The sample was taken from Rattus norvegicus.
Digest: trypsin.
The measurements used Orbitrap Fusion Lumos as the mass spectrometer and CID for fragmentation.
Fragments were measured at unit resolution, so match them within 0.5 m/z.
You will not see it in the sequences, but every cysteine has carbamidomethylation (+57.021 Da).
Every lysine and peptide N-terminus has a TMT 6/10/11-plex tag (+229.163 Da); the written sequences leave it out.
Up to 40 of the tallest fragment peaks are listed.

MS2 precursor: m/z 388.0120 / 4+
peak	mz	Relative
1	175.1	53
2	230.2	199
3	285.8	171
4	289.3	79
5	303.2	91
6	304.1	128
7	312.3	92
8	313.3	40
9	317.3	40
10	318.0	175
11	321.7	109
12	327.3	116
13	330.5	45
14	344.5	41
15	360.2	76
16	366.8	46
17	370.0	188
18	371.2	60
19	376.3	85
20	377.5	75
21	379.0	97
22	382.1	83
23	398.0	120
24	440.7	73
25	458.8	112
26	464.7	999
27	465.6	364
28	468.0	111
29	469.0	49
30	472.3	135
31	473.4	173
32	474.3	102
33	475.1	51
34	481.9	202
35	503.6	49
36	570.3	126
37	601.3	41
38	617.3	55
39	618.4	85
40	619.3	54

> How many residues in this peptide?
It contains 7 residues.

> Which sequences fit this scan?
RVHKPPK [probable, 90%]

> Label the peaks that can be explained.
y3++	285.8
y1+	376.3
y4++	464.7
y2+	473.4
y3+	570.3

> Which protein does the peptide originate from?
Alpha-actinin-4 (Actn4, Q9QXQ0), residues 340 to 346; the same sequence is also encoded elsewhere (other genes: 2).